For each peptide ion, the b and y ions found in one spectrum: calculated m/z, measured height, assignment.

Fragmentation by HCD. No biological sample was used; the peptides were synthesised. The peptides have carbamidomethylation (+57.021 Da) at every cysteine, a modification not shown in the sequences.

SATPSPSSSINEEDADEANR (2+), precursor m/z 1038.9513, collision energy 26
(1817.778, 40) (y17)
(1720.726, 30) (y16)
(1633.694, 110) (y15)
(1536.641, 20) (y14)
(1449.609, 40) (y13)
(1362.577, 50) (y12)
(1275.545, 30) (y11)
(1162.461, 100) (y10)
(1048.418, 30) (y9)
(959.917, 260) (y18++)
(919.375, 40) (y8)
(915.442, 20) (b10)
(909.393, 999) (y17++)
(860.866, 50) (y16++)
(817.350, 350) (y15++)
(790.333, 40) (y7)
(675.306, 40) (y6)
(604.269, 20) (y5)
(489.242, 40) (y4)
(444.209, 30) (b5)
(360.199, 30) (y3)
(289.162, 20) (y2)
(260.124, 50) (b3)
(159.076, 20) (b2)

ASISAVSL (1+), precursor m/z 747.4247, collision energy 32
(616.330, 89) (b7)
(529.298, 400) (b6)
(430.230, 999) (b5)
(359.193, 777) (b4)
(318.202, 178) (y3)
(272.160, 555) (b3)
(219.134, 843) (y2)
(159.076, 599) (b2)
(132.102, 44) (y1)

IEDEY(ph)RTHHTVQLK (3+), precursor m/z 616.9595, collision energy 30
(868.394, 719) (y13++)
(851.883, 100) (b13++)
(803.872, 999) (y12++)
(795.341, 470) (b12++)
(746.359, 350) (y11++)
(681.838, 90) (y10++)
(588.372, 90) (y5)
(363.219, 190) (y6++)
(358.161, 60) (b3)
(260.197, 60) (y2)
(243.134, 290) (b2)
(147.113, 290) (y1)

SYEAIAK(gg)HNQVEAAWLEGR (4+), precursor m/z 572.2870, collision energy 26
(931.463, 80) (y8)
(906.937, 160) (b15++)
(861.937, 30) (y14++)
(813.897, 579) (b14++)
(802.421, 110) (y7)
(778.379, 250) (b13++)
(742.860, 100) (b12++)
(731.383, 130) (y6)
(705.350, 40) (y12++)
(679.348, 90) (y17+++)
(678.339, 40) (b11++)
(660.346, 490) (y5)
(636.334, 50) (y16+++)
(635.304, 50) (b6)
(628.805, 30) (b10++)
(604.960, 30) (b15+++)
(564.266, 90) (b5)
(519.255, 40) (b13+++)
(474.267, 999) (y4)
(452.562, 10) (b11+++)
(451.182, 190) (b4)
(380.145, 120) (b3)
(366.195, 20) (y6++)
(361.183, 909) (y3)
(330.677, 220) (y5++)
(251.103, 220) (b2)
(237.637, 140) (y4++)
(232.140, 220) (y2)
(175.119, 60) (y1)

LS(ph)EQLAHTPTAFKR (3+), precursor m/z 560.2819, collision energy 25
(960.419, 30) (b8)
(957.526, 50) (y8)
(820.468, 160) (y7)
(783.377, 450) (y13++)
(719.420, 999) (y6)
(699.878, 420) (y12++)
(635.357, 260) (y11++)
(622.367, 90) (y5)
(571.327, 310) (y10++)
(521.319, 60) (y4)
(514.785, 290) (y9++)
(480.713, 190) (b8++)
(479.267, 200) (y8++)
(450.282, 40) (y3)
(430.189, 80) (b7++)
(410.737, 230) (y7++)
(360.214, 420) (y6++)
(281.090, 140) (b2)
(175.119, 160) (y1)

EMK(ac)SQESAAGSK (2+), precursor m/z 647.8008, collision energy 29
(1034.511, 210) (y10)
(864.406, 999) (y9)
(777.374, 280) (y8)
(649.315, 280) (y7)
(583.280, 30) (y11++)
(520.273, 240) (y6)
(517.759, 330) (y10++)
(433.241, 80) (y5)
(431.196, 150) (b3)
(362.203, 150) (y4)
(291.166, 210) (y3)
(261.090, 30) (b2)
(234.145, 50) (y2)
(147.113, 70) (y1)

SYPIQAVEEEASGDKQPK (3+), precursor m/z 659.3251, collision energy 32
(1387.670, 170) (y13)
(1316.633, 150) (y12)
(1217.568, 350) (b11)
(1088.522, 270) (y10)
(959.479, 220) (y9)
(863.436, 959) (y16++)
(830.437, 330) (y8)
(814.910, 430) (y15++)
(759.400, 609) (y7)
(758.368, 999) (y14++)
(694.339, 539) (y13++)
(672.367, 310) (y6)
(615.346, 60) (y5)
(609.286, 190) (y11++)
(544.765, 150) (y10++)
(480.243, 80) (y9++)
(415.722, 140) (y8++)
(372.224, 80) (y3)
(348.155, 90) (b3)
(251.103, 380) (b2)
(244.166, 729) (y2)
(147.113, 420) (y1)

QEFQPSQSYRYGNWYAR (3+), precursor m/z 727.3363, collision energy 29
(1026.472, 50) (y16++)
(961.950, 290) (y15++)
(929.426, 20) (y7)
(888.416, 120) (y14++)
(824.387, 999) (y13++)
(775.860, 60) (y12++)
(732.344, 40) (y11++)
(709.342, 60) (y5)
(668.315, 30) (y10++)
(624.799, 10) (y9++)
(595.299, 30) (y4)
(405.177, 40) (b3)
(258.108, 50) (b2)
(175.119, 50) (y1)

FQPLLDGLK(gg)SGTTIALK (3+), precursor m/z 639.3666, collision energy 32
(1543.905, 20) (y14)
(1430.821, 80) (y13)
(1317.737, 190) (y12)
(1202.710, 190) (y11)
(1145.689, 40) (y10)
(1032.605, 210) (y9)
(884.488, 20) (b8)
(820.983, 999) (y15++)
(790.467, 480) (y8)
(772.456, 110) (y14++)
(771.404, 30) (b7)
(715.914, 130) (y13++)
(703.435, 190) (y7)
(659.372, 70) (y12++)
(646.413, 40) (y6)
(601.859, 40) (y11++)
(573.348, 40) (y10++)
(545.366, 60) (y5)
(516.806, 90) (y9++)
(444.318, 50) (y4)
(331.234, 160) (y3)
(276.134, 589) (b2)
(260.197, 130) (y2)
(147.113, 130) (y1)

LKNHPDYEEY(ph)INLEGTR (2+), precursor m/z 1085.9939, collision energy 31
(1678.700, 669) (y13)
(1466.620, 350) (y11)
(1369.546, 80) (b10)
(1174.514, 130) (y9)
(1045.471, 170) (y8)
(1029.452, 210) (y16++)
(997.474, 100) (b8)
(965.404, 430) (y15++)
(908.383, 579) (y14++)
(868.431, 170) (b7)
(839.853, 140) (y13++)
(802.442, 110) (y7)
(705.368, 260) (b6)
(689.358, 200) (y6)
(575.315, 60) (y5)
(493.288, 999) (b4)
(462.231, 140) (y4)
(356.229, 140) (b3)
(333.188, 410) (y3)
(242.186, 80) (b2)
(175.119, 120) (y1)